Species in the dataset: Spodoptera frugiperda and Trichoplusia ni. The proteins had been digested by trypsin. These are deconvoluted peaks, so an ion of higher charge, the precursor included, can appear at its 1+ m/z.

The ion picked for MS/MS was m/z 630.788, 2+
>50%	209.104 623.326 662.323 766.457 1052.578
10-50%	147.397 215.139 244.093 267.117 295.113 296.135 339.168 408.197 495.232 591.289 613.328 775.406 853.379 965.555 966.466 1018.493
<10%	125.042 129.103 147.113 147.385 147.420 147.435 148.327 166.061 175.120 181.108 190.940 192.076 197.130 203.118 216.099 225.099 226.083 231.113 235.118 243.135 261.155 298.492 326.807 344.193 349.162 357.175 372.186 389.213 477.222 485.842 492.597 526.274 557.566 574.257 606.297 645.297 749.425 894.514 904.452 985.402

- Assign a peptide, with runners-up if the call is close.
  M[+15.9949]FLDDPHQNK (prob. 0.99)

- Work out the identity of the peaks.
  147.113 [y1 +K], 261.155 [y2 +N], 389.213 [y3 +Q], 526.274 [y4 +H], 623.326 [y5 +P], 853.379 [y7 +DD], 966.466 [y8 +L], 295.113 [b2 +M[+15.9949]F], 408.197 [b3 +L], 129.103 [y1-H2O], 372.186 [y3-NH3], 606.297 [y5-NH3], 231.113 [b2-CH4SO], 267.117 [a2], 477.222 [internal-PHQN]

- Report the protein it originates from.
  Aspartate aminotransferase (LOC113492937, A0A7E5VE02, Trichoplusia ni), residues 22 to 31.